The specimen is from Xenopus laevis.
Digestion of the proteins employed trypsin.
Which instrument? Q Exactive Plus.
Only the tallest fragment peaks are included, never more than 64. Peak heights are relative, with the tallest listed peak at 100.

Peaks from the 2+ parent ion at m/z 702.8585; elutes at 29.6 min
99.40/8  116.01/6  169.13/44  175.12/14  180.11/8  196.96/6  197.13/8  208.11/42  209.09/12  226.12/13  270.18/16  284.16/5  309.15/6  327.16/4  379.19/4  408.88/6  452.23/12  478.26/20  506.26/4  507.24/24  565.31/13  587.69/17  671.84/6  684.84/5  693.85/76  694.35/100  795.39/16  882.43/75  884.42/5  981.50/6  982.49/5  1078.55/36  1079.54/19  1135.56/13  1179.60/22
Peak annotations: 175.12 = y1+ | 452.23 = y3+ | 565.31 = y4+ | 694.35 = y5+ | 795.39 = y6+ | 882.43 = y7+ | 981.50 = y8+ | 1078.55 = y9+ | 1179.60 = y10+ | 226.12 = b2+ | 327.16 = b3+ | 208.11 = b2-H2O+ | 209.09 = b2-NH3+ | 309.15 = b3-H2O+ | 506.26 = b5-NH3+ | 693.85 = p-H2O++ | 169.13 = int PV-CO | 197.13 = int PV | 284.16 = int PVS
Best candidate: QPTPVSTELYNR (confident, 99%)
Mods: none
Formula: C61H97N17O21
Precursor mass error: -1.5 ppm
Matched intensity: 75%
Cleavages seen: 9 of 11